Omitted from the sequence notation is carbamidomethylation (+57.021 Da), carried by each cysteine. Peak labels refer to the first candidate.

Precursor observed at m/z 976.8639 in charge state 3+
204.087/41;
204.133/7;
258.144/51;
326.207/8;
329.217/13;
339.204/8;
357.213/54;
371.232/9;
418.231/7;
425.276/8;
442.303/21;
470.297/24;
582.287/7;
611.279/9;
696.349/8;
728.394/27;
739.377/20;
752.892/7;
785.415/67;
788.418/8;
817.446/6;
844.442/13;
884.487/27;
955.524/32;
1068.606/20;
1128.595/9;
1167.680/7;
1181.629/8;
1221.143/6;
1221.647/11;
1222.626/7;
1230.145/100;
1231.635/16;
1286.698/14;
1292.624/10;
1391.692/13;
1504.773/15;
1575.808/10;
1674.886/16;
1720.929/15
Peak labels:
204.13: y2
258.14: b3
329.22: a4
339.20: b4-H2O
357.21: b4
418.23: y4
442.30: a5
470.30: b5
611.28: int(PGQAQE)
728.39: y8
785.42: y9
884.49: y10
955.52: y11
1068.61: y12
1167.68: y13
1181.63: y24++
1221.14: y25-H2O++
1221.65: y25-NH3++
1230.15: y25++
1286.70: y26++
1720.93: y18
Likeliest peptide: SGIVLPGQAQEKPQQAEVIAVGPGGVVDGK
Est. probability: 90%
Modified residues: none | Monoisotopic mass: 2927.5716 Da | Matched intensity: 70% | Cleavages seen: 13 of 29 | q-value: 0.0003 | Residues the ladder does not order: S1-I3, G7-K12, P13-E17, P23-V26, V27-D28, G29-K30

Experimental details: Digestion enzyme: trypsin.